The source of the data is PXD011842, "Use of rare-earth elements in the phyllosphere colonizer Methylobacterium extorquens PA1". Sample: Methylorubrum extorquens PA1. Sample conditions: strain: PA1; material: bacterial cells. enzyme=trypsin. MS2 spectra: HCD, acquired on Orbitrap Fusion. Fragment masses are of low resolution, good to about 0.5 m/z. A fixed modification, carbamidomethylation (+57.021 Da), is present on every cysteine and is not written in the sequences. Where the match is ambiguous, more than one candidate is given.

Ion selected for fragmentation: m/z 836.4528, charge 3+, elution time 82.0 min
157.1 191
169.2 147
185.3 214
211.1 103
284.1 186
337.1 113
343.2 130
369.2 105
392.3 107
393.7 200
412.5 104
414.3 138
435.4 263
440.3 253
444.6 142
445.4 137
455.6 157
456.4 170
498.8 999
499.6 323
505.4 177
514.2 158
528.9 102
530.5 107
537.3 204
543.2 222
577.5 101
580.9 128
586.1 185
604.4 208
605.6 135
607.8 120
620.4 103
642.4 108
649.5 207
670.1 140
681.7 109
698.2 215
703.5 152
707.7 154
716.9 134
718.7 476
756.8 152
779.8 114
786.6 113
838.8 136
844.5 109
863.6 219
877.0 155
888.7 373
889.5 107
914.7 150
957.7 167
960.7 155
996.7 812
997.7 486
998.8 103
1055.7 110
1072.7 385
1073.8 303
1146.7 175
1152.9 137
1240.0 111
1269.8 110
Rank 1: AIPRDYQLDPVSGVPLHVDFLR
Match probability: 99%
Molecular formula: C115H179N31O32
Precursor mass error: +1.3 ppm
Share of listed intensity explained: 41%
Backbone bonds with an ion: 10 of 21
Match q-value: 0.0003
Neutral mass: 2506.337 Da
Stretches of unproven order: A1-I2, P3-Q7, P10-V11, G13-V14, P15-L16, V18-D19, F20-R22
Interpreted peaks: 435.4 -> y3, 649.5 -> y5, 786.6 -> y6, 996.7 -> y8, 498.8 -> y8++, 1152.9 -> y10, 1240.0 -> y11, 718.7 -> y13++, 185.3 -> b2, 844.5 -> b7, 957.7 -> b8, 1072.7 -> b9, 756.8 -> b14++, 698.2 -> b13-H2O++, 997.7 -> y8 isotope, 1073.8 -> b9 isotope